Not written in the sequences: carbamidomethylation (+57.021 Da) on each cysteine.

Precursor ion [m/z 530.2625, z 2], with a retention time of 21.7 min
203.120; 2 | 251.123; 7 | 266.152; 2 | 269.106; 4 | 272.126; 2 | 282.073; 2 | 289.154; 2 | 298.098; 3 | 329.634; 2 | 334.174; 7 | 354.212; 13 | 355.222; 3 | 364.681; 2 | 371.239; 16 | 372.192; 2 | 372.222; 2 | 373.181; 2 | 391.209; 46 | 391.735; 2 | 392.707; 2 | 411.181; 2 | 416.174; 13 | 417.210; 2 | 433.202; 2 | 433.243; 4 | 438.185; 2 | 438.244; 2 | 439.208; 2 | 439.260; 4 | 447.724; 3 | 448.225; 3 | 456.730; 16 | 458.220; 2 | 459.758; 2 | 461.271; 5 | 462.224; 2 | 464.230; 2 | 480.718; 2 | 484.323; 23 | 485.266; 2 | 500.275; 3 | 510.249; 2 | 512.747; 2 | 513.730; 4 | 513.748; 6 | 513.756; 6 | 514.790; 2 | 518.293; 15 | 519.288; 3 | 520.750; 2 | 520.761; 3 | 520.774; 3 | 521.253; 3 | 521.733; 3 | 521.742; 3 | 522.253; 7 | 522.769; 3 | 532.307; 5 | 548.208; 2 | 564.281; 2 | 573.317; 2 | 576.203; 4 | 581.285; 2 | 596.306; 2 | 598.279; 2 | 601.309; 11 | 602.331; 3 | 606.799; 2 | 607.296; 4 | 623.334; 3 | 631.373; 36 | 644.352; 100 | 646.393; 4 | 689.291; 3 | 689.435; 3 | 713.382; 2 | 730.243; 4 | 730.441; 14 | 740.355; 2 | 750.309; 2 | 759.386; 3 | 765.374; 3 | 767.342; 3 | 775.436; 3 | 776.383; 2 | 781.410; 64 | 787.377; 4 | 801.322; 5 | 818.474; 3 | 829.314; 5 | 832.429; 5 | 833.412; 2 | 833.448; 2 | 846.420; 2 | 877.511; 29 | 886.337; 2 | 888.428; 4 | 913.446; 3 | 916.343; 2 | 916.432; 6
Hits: {"FMHCLPVR": "99%"}
Elemental formula: C47H74N14O10S2
Theoretical neutral mass: 1058.5154 Da
Precursor mass error: -4.6 ppm
Share of listed intensity explained: 49%
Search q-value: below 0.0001
Observed mass: 1058.510 Da
Order not fixed by the main ion series: P6-R8
Marked peaks:
251.123,a2
269.106,int. MH
298.098,int. HC
354.212,y3-NH3
371.239,y3
391.209,y6^2
411.181,int. HCL
416.174,b3
456.730,y7^2
484.323,y4
521.253,precursor-H2O^2
548.208,a4
576.203,b4
644.352,y5
689.291,b5
781.410,y6

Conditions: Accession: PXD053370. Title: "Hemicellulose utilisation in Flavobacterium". The sample originates from Flavobacterium sp. F52. Recorded for this sample: material: whole cells; medium: minimal A medium with glucose. Digested with trypsin. The instrument used was Orbitrap Fusion.